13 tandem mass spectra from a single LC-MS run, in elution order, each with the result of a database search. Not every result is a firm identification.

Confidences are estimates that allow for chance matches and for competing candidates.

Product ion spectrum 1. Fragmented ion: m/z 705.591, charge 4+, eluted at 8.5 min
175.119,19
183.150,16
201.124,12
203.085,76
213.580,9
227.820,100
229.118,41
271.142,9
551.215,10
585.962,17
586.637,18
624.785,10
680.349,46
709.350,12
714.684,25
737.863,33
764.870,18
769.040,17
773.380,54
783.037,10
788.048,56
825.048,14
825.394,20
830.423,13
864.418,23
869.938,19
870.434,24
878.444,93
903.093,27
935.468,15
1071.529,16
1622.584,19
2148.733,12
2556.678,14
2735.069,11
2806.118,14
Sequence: IDTQGYGSQNPIADNSTAAGREQNRR, 0.90
Bonds covered: 10 of 25
Peak assignments: 175.12 is y1 +R, 680.35 is y12++, 737.86 is y13++ +D, 773.38 is y14++ +A, 878.44 is y16++ +PI, 585.96 is y16+++, 935.47 is y17++ +N, 1071.53 is y20++ +GSQ, 714.68 is y20+++, 769.04 is y21+++ +Y, 788.05 is y22+++ +G, 864.42 is y24+++ +TQ, 229.12 is b2 +ID, 764.87 is y14-NH3++, 869.94 is y16-NH3++, 201.12 is a2, 870.43 is y16-NH3++ M+1

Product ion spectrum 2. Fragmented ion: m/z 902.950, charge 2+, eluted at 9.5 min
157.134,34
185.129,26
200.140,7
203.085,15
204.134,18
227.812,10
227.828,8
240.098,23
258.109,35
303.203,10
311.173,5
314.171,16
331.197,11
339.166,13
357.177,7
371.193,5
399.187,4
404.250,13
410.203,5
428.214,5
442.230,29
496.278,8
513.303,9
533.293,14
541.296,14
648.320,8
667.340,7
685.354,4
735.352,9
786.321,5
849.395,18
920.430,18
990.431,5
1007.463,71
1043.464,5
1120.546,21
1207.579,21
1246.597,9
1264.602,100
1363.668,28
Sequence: AIEQVGSISANSDETVGK, 0.99
Bonds covered: 15 of 17
Peak assignments: 204.13 is y2 +GK, 303.20 is y3 +V, 404.25 is y4 +T, 533.29 is y5 +E, 648.32 is y6 +D, 735.35 is y7 +S, 849.40 is y8 +N, 920.43 is y9 +A, 1007.46 is y10 +S, 1120.55 is y11 +I, 1207.58 is y12 +S, 1264.60 is y13 +G, 1363.67 is y14 +V, 185.13 is b2 +AI, 314.17 is b3 +E, 442.23 is b4 +Q, 541.30 is b5 +V, 685.35 is b7 +GS, 990.43 is y10-NH3, 1246.60 is y13-H2O, 667.34 is b7-H2O, 157.13 is a2, 513.30 is a5, 240.10 is EQ-H2O internal, 258.11 is EQ internal, 339.17 is EQV-H2O internal, 357.18 is EQV internal, 371.19 is IEQ internal

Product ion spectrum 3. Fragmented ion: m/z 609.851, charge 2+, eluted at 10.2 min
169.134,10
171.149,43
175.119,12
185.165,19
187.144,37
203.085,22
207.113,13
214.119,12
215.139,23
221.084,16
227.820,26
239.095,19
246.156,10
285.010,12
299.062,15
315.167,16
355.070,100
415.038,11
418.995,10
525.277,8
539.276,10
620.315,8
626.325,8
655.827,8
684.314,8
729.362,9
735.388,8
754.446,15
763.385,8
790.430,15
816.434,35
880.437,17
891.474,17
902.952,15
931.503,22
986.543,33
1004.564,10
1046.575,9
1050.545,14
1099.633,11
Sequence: TLLTGVGVTTEK, 0.90
Bonds covered: 3 of 11
Peak assignments: 790.43 is y8, 891.47 is y9 +T, 1004.56 is y10 +L, 215.14 is b2 +TL, 986.54 is y10-H2O, 1099.63 is y11-H2O, 187.14 is a2, 214.12 is GVG internal, 315.17 is TGVG internal

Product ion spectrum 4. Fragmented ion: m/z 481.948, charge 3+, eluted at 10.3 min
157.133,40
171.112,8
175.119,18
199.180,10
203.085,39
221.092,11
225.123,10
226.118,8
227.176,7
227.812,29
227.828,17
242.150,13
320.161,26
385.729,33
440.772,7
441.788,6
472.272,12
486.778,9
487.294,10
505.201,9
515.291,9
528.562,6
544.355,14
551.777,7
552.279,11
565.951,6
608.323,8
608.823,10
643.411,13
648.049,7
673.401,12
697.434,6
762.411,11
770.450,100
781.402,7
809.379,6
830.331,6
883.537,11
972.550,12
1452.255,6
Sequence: LQYGVIPELQKR, 0.99
Bonds covered: 6 of 11
Peak assignments: 175.12 is y1 +R, 544.36 is y4 +LQK, 673.40 is y5 +E, 770.45 is y6 +P, 385.73 is y6++, 883.54 is y7 +I, 242.15 is b2 +LQ, 225.12 is b2-NH3, 320.16 is YGV internal

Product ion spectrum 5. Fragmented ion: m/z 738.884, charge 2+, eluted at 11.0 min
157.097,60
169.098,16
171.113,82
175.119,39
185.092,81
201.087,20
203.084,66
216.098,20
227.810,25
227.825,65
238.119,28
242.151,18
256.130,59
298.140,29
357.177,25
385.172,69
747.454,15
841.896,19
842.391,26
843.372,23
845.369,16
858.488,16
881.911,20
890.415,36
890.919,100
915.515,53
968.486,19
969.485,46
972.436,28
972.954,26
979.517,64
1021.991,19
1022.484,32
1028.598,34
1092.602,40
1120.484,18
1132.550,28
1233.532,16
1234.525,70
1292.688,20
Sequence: SPAELGSTM[Oxidation]LDVLK, 0.90
Bonds covered: 4 of 13
Peak assignments: 979.52 is y9, 1092.60 is y10 +L, 1292.69 is y12 +AE, 185.09 is b2 +SP, 256.13 is b3 +A, 385.17 is b4 +E, 915.52 is y9-CH4SO, 1028.60 is y10-CH4SO, 238.12 is b3-H2O, 157.10 is a2, 357.18 is a4, 298.14 is PAE internal

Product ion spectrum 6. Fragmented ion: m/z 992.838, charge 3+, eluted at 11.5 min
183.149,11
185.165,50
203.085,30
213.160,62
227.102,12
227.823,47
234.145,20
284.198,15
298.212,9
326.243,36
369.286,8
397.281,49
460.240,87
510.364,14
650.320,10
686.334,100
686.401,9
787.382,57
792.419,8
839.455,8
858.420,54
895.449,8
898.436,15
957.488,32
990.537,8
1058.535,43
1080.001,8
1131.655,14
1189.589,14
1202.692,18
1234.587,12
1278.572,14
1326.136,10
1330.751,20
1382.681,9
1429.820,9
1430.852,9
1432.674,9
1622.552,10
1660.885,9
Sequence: IVLAIGNVDHVAQVDDQMTVATPEPESK, 0.99
Bonds covered: 17 of 27
Peak assignments: 234.15 is y2 +SK, 460.24 is y4 +PE, 686.33 is y6 +PE, 787.38 is y7 +T, 858.42 is y8 +A, 957.49 is y9 +V, 1058.54 is y10 +T, 1189.59 is y11 +M, 1432.67 is y13 +DQ, 1326.14 is y25++, 1382.68 is y26++ +L, 213.16 is b2 +IV, 326.24 is b3 +L, 397.28 is b4 +A, 510.36 is b5 +I, 1131.66 is b11, 1202.69 is b12 +A, 1330.75 is b13 +Q, 1429.82 is b14 +V, 650.32 is y12-H2O++, 185.17 is a2, 369.29 is a4, 227.10 is PE internal, 284.20 is VLA internal, 298.21 is LAI internal

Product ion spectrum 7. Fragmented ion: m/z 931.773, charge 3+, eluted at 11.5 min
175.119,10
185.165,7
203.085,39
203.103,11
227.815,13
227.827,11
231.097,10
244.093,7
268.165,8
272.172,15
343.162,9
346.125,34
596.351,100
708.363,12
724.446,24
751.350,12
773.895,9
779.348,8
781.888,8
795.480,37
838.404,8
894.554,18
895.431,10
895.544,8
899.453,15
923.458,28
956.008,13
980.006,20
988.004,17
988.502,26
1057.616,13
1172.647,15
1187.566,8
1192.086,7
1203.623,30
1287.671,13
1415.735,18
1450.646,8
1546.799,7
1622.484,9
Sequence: TEDM[Oxidation]DQVLGLEMGADDYVAKPVQPR, 0.98
Bonds covered: 16 of 24
Peak assignments: 175.12 is y1 +R, 272.17 is y2 +P, 596.35 is y5 +PVQ, 724.45 is y6 +K, 795.48 is y7 +A, 894.55 is y8 +V, 1057.62 is y9 +Y, 1172.65 is y10 +D, 1287.67 is y11 +D, 1415.74 is y13 +GA, 708.36 is y13++, 773.90 is y14++ +M, 838.40 is y15++ +E, 923.46 is y17++ +GL, 980.01 is y18++ +L, 231.10 is b2 +TE, 346.13 is b3 +D, 203.10 is a2, 244.09 is DQ internal, 343.16 is DQV internal

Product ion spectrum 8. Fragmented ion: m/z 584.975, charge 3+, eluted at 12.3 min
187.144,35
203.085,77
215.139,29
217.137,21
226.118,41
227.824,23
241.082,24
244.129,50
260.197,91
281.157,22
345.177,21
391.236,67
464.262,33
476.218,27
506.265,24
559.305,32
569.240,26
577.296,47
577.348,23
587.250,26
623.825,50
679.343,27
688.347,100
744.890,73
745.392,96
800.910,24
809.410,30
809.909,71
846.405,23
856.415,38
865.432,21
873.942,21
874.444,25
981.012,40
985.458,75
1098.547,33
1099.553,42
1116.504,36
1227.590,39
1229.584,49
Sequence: GKGVFVLMNDDIFAAR, 0.60; other, 0.40
Peak assignments: 464.26 is y4, 577.35 is y5 +I, 623.83 is y11-H2O++, 226.12 is b3-NH3, 745.39 is b14-H2O++
Further peaks fit a co-eluting peptide: MDKTLQELEEERAAIADMLK [z=4] - 260.20 is y2, 391.24 is y3, 476.22 is b4, 506.27 is y4, 846.41 is b7

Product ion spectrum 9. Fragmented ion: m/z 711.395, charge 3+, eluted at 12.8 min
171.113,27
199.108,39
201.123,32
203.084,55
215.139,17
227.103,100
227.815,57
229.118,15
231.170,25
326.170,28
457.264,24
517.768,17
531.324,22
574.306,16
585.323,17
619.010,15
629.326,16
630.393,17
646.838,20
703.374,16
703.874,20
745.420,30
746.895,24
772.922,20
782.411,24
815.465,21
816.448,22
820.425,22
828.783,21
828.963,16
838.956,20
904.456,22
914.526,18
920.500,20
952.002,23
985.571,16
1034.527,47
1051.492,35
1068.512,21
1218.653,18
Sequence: GVNHLGELVDLAVAQELVQK, 0.90
Bonds covered: 5 of 19
Peak assignments: 815.47 is y7, 914.53 is y8 +V, 985.57 is y9 +A, 820.43 is b8, 1034.53 is b10 +VD, 517.77 is b10++, 574.31 is b11++ +L, 1218.65 is b12 +A, 920.50 is b18-H2O++

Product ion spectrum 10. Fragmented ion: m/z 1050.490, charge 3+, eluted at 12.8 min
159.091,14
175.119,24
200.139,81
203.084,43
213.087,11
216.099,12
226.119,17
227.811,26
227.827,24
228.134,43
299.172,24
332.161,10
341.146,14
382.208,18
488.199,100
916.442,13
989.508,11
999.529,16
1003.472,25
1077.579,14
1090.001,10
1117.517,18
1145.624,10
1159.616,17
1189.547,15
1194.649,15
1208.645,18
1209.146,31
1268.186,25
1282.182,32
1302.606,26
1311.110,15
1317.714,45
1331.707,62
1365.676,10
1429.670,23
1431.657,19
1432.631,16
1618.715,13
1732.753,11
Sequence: NIATMALEEGIQFNWENANSGNTFNAHR, 0.90
Bonds covered: 8 of 27
Peak assignments: 175.12 is y1 +R, 916.44 is y8, 1003.47 is y9 +S, 1117.52 is y10 +N, 1302.61 is y12 +NA, 1431.66 is y13 +E, 228.13 is b2 +NI, 299.17 is b3 +A, 382.21 is b4-H2O, 200.14 is a2, 159.09 is immonium W

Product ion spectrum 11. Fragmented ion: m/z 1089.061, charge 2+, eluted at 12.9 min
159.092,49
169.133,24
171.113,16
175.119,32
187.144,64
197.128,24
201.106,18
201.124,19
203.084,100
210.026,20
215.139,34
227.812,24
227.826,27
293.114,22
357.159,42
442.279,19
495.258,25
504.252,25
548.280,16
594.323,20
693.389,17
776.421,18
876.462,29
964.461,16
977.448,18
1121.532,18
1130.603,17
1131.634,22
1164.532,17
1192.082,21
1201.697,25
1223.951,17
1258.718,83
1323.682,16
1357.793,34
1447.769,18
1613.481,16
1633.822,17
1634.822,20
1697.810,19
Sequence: YEGNPMQVGPLANIVVNYAK, 0.90
Bonds covered: 7 of 19
Peak assignments: 495.26 is y4, 594.32 is y5 +V, 693.39 is y6 +V, 1201.70 is y11, 1258.72 is y12 +G, 1357.79 is y13 +V, 293.11 is b2 +YE, 201.12 is y2-NH3, 357.16 is PMQ internal

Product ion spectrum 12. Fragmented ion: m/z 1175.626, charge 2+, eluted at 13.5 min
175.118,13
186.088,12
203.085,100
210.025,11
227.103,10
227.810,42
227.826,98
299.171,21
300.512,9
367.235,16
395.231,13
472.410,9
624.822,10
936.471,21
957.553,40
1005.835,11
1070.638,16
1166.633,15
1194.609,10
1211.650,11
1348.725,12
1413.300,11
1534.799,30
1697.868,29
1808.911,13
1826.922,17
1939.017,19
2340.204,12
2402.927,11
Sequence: QGLILQYGEYDIGPYVVGLPR, 0.90
Bonds covered: 9 of 20
Peak assignments: 175.12 is y1 +R, 957.55 is y9, 1070.64 is y10 +I, 1348.73 is y12 +YD, 1534.80 is y14 +GE, 1697.87 is y15 +Y, 1939.02 is y17 +LQ, 186.09 is b2 +QG, 299.17 is b3 +L, 1808.91 is y16-NH3, 395.23 is b4-NH3, 1166.63 is prec-H2O++, 367.24 is VGLP internal

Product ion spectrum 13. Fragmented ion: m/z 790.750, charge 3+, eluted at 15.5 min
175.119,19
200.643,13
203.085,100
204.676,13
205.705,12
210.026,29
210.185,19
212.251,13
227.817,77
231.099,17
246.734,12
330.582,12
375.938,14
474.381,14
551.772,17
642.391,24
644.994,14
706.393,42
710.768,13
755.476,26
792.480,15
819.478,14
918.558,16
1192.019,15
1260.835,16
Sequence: VGNLEQSLAFYTEVLGM[Oxidation]TLLR, 0.60; other, 0.40
Peak assignments: 175.12 is y1 +R, 706.39 is y6, 819.48 is y7 +L, 918.56 is y8 +V, 642.39 is y6-CH4SO, 755.48 is y7-CH4SO

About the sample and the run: Proteolysis: trypsin. Acquisition instrument: Orbitrap Exploris 240.